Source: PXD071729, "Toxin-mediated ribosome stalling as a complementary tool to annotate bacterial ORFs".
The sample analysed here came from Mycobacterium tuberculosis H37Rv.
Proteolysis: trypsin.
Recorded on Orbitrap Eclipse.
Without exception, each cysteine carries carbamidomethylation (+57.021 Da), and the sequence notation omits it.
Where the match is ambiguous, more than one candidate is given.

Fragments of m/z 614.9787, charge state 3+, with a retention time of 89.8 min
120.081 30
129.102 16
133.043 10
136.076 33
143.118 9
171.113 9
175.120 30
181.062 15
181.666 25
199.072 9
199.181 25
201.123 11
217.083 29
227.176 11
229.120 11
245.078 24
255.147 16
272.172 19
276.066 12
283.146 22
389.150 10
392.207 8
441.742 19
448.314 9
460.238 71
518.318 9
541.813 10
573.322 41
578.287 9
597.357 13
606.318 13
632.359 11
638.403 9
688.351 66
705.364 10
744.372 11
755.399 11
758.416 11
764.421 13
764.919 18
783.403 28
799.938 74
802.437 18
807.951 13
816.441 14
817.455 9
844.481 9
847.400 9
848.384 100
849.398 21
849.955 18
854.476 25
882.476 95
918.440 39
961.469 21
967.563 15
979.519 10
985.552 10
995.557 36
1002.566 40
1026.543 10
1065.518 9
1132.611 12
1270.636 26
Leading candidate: DEATRPLVICDLGMPR
Confidence: confident, 99%
Could also be: none close
Molecular formula: C77H131N23O25S2
Monoisotopic mass: 1841.9128 Da
Share of listed intensity explained: 61%
Bonds covered: 10 of 15
From protein: Glutamyl-tRNA reductase (hemA, P9WMP7)
Protein positions: 277-292
Taxon: Mycobacterium tuberculosis
Precursor neutral mass: 1841.914 Da
Annotation: Imm-C(cam) = 133.043; LG-CO internal = 143.118; LG internal = 171.113; y1 = 175.120; DL-CO internal = 201.123; a2 = 217.083; DL internal = 229.120; b2 = 245.078; y2-NH3 = 255.147; y2 = 272.172; CD internal = 276.066; ICD internal = 389.150; b7++ = 392.207; b8++ = 441.742; y4 = 460.238; y5 = 573.322; y6 = 688.351; y13-H2O++ = 755.399; y13++ = 764.421; y13++ M+1 = 764.919; b7 = 783.403; y14++ = 799.938; y7 = 848.384; a8 = 854.476; b8 = 882.476; y8 = 961.469; a9 = 967.563; b9 = 995.557; b11 = 1270.636